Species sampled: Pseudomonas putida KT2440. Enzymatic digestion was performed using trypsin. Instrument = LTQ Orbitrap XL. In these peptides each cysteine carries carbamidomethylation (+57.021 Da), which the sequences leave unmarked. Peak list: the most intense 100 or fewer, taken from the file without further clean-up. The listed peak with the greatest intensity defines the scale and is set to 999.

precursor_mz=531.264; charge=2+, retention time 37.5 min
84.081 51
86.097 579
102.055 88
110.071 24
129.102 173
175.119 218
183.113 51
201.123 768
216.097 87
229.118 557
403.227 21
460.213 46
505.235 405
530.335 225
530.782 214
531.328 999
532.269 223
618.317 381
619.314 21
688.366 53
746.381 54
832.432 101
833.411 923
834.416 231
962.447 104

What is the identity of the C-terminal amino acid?
That is arginine (R).

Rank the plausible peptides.
VESQLSNER, probability 99%

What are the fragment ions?
m/z 833.411: y7
m/z 201.123: a2
m/z 86.097: immonium L/I
m/z 229.118: b2
m/z 505.235: y4
m/z 618.317: y5
m/z 834.416: y7 isotope
m/z 175.119: y1
m/z 962.447: y8
m/z 102.055: immonium E
m/z 216.097: int. SQ
m/z 746.381: y6